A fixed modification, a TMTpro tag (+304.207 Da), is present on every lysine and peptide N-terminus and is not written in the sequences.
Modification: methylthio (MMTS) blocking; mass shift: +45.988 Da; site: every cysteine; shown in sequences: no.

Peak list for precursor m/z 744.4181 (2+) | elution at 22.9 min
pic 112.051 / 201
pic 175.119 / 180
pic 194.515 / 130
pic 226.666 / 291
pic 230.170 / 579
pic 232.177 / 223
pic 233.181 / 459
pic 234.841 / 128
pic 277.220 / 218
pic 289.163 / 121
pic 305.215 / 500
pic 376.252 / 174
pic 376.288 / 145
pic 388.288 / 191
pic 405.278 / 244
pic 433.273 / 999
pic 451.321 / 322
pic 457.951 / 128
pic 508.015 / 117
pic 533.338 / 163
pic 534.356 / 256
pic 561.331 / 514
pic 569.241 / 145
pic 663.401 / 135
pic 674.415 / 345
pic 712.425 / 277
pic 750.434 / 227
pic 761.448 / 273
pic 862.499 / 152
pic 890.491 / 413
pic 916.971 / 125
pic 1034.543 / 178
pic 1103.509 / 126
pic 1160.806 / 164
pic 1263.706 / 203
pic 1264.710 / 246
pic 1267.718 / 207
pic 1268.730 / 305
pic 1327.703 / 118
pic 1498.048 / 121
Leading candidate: QQLSEM(+15.99)K
Certainty: very high, 99%
Mods: oxidation on M6 | Calculated monoisotopic mass: 1486.8311 Da | Precursor error: -6.3 ppm | Cleavages seen: 6 of 6 | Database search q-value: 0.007 | Protein: Ribosome-binding protein 1 (RRBP1, Q9P2E9) | Location: 1256-1262 | Taxon: Homo sapiens | Neutral mass: 1486.822 Da | Residues whose order the peaks leave open: none
Assignments:
- y1 +K, 451.321
- b1 +Q, 433.273
- b2 +Q, 561.331
- b3 +L, 674.415
- b4 +S, 761.448
- b5 +E, 890.491
- y2-CH4SO, 534.356
- y3-CH4SO, 663.401
- y4-CH4SO, 750.434
- a1, 405.278
- a2, 533.338
- a5, 862.499
- prec-CH4SO(2+), 712.425
- intact tag, 305.215

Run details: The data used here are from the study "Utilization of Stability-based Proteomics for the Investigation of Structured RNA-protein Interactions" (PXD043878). Species: Homo sapiens. Sample conditions: strain: LNCaP; material: nuclear lysate. enzyme=trypsin. Instrument and fragmentation method: Orbitrap Exploris 480, HCD.